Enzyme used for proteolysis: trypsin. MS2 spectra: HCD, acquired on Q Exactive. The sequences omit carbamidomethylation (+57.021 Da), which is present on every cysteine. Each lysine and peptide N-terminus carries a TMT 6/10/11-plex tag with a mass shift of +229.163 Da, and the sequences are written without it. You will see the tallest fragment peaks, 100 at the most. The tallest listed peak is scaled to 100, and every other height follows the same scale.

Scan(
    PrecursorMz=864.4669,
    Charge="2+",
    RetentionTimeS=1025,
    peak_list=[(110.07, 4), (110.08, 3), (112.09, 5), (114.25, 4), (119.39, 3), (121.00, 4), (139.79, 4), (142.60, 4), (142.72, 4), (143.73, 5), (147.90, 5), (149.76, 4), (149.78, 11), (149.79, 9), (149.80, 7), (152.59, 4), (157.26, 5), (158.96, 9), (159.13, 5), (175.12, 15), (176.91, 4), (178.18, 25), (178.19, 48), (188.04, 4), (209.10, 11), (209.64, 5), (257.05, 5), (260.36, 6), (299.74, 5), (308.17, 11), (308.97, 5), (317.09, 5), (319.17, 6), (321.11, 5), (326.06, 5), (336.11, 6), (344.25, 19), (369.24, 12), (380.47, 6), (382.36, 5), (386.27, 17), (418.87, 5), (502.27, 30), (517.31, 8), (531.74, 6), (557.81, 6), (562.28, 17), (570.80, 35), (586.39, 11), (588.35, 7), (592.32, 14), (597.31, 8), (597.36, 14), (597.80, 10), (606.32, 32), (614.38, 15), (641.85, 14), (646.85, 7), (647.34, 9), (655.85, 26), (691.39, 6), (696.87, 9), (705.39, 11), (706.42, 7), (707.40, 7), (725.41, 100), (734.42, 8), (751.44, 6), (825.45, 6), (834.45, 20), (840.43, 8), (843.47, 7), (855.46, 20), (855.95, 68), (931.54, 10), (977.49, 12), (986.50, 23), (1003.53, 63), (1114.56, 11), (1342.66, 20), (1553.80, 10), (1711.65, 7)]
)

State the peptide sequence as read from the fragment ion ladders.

The precursor appears at m/z 864.4669 with charge 2+; its neutral mass is 1726.919 Da.

y series read C-terminus first; origin at water plus a proton (19.018):
y1 175.12: +156.10 = R
y3 319.17: +144.05 = a gap consistent with G + S
y5 517.31: +198.14 = perhaps V + V
y6 588.35: +71.04 = A
y7 725.41: +137.06 = H
y8 840.43: +115.02 = D
y9 977.49: +137.06 = H
y10 1114.56: +137.07 = H
y12 1342.66: +228.10 = a gap consistent with D + L/I, or E + V, or M + P, or N + N
From the last y ion to the whole peptide (MH+): 385.27 = R with the terminal +229.16

b series, reading in from the N-terminus, initial value a proton (1.007):
b1 386.27: +385.26 = R with the terminal +229.16
b3 614.38: +228.11 = a gap consistent with D + L/I, or E + V, or M + P
b4 751.44: +137.06 = H
b6 1003.53: +252.09 = a gap consistent with D + H
b 1553.80: +550.27 = an unresolved gap
Between the last b ion and the whole peptide (MH+ - H2O): 156.12 = R

That gives R[228.11 Da]HHDHA[198.14 Da][144.05 Da]R; these steps do not settle the rest.

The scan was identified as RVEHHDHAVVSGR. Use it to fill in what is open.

The gap of 228.11 is VE, calculated 228.111.
The gap of 198.14 is VV, calculated 198.137.
The gap of 144.05 is SG, calculated 144.053.
Whole peptide: calculated 1726.918 Da, measured 1726.919.

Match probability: 0.99
Peak assignments:
immonium H: 110.07
immonium R-NH3: 112.09
y1: 175.12
internal HA: 209.10
internal HAV: 308.17
y3: 319.17
b1: 386.27
b6²⁺: 502.27
y5: 517.31
b7-NH3²⁺: 562.28
b7²⁺: 570.80
a3: 586.39
y6: 588.35
b8-H2O²⁺: 597.31
b3-NH3: 597.36
b8-NH3²⁺: 597.80
b8²⁺: 606.32
b3: 614.38
b9-H2O²⁺: 646.85
b9-NH3²⁺: 647.34
b9²⁺: 655.85
b10-NH3²⁺: 696.87
b10²⁺: 705.39
y7-H2O: 707.40
y7: 725.41
b4-NH3: 734.42
b4: 751.44
y8: 840.43
prec-H2O²⁺: 855.46
prec-NH3²⁺: 855.95
y9: 977.49
b6-NH3: 986.50
b6: 1003.53
y10: 1114.56
y12: 1342.66
b12: 1553.80